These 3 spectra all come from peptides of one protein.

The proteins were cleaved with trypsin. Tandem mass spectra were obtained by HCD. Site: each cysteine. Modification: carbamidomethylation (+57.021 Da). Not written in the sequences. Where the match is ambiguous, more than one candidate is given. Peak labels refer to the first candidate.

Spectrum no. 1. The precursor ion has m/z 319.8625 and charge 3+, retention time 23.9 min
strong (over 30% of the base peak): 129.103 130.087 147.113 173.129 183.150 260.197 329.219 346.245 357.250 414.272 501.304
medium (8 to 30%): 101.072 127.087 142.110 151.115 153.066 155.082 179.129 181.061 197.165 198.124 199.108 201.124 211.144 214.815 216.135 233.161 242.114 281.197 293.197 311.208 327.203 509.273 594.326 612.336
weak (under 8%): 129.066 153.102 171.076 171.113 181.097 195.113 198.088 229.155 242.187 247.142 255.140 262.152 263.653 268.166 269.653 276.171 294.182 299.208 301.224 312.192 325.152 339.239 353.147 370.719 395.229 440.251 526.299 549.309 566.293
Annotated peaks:
y1 +K: 147.113
y2 +L: 260.197
y3 +P: 357.250
y3²⁺: 179.129
y4 +G: 414.272
y5 +S: 501.304
b2 +KS: 216.135
b3 +I: 329.219
y1-H2O: 129.103
y1-NH3: 130.087
y2-H2O: 242.187
y3-H2O: 339.239
y6-NH3: 612.336
b2-H2O: 198.124
b2-NH3: 199.108
b3-H2O: 311.208
b3-NH3: 312.192
b4-NH3: 440.251
b5-H2O: 526.299
b5-H2O²⁺: 263.653
a3: 301.224
int SGP: 242.114
int GPL: 268.166
Imm-Q: 101.072
Best hit: KSIQSGPLK
Conf.: 0.99
Runners-up: none close

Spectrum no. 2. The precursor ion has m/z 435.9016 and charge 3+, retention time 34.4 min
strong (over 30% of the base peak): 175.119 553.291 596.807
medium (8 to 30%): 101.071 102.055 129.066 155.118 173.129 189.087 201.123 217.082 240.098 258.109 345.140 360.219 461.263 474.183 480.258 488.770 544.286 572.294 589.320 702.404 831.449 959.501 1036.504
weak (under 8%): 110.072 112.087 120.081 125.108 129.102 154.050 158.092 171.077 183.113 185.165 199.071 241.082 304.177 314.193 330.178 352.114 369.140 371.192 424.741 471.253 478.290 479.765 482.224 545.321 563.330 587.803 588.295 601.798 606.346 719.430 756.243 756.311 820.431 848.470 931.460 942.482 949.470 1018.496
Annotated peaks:
y1 +R: 175.119
y3 +FR: 478.290
y4 +Q: 606.346
y5 +L: 719.430
y5²⁺: 360.219
y6 +E: 848.470
y6²⁺: 424.741
y7²⁺ +Q: 488.770
y8²⁺ +E: 553.291
y9²⁺ +S: 596.807
b2 +LS: 201.123
y1-NH3: 158.092
y2-NH3: 314.193
y3-NH3: 461.263
y4-NH3: 589.320
y5-NH3: 702.404
y6-NH3: 831.449
y7-NH3: 959.501
y7-H2O²⁺: 479.765
y7-NH3²⁺: 480.258
y8-H2O²⁺: 544.286
y9-H2O²⁺: 587.803
y9-NH3²⁺: 588.295
b2-H2O: 183.113
a2: 173.129
int SE-CO: 189.087
int SE-H2O: 199.071
int SE: 217.082
int EQ-H2O: 240.098
int EQ: 258.109
int FR: 304.177
int SEQ: 345.140
int QEL: 371.192
int SEQE: 474.183
int LQFR: 545.321
Imm-Q: 101.071
Imm-E: 102.055
Imm-R-NH3: 112.087
Imm-F: 120.081
Best hit: LSEQELQFRR
Conf.: 0.99
Runners-up: none close

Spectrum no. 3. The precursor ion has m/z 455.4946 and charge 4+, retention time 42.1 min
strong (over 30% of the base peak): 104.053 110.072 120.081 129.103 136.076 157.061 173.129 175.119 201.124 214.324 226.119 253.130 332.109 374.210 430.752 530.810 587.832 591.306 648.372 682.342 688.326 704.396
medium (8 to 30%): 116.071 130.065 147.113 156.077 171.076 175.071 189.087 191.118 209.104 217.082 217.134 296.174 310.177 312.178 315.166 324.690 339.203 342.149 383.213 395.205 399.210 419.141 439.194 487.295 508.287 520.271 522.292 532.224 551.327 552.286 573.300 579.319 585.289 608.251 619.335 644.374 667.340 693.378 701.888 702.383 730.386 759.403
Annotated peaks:
y1 +R: 175.119
y6²⁺: 374.210
y7²⁺ +I: 430.752
y8²⁺ +L: 487.295
y9²⁺ +S: 530.810
y10²⁺ +N: 587.832
y11²⁺ +L: 644.374
y12²⁺ +D: 701.888
y13²⁺ +D: 759.403
b2 +LS: 201.124
b5 +TDD: 532.224
y4-NH3: 522.292
y6-NH3: 730.386
y10-NH3²⁺: 579.319
y12-NH3²⁺: 693.378
b13-H2O²⁺: 667.340
a2: 173.129
int LNS: 315.166
int TDD: 332.109
int STDD: 419.141
Imm-H: 110.072
Best hit: LSTDDLNSLIAHAHRR
Conf.: 0.99
Runners-up: none close

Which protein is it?
MICOS complex subunit MIC60 (IMMT, Q16891, Homo sapiens).

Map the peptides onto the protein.
KSIQSGPLK (102-110), LSTDDLNSLIAHAHRR (396-411), LSEQELQFRR (517-526).

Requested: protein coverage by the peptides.
They account for 35 of the protein's 758 residues (5%).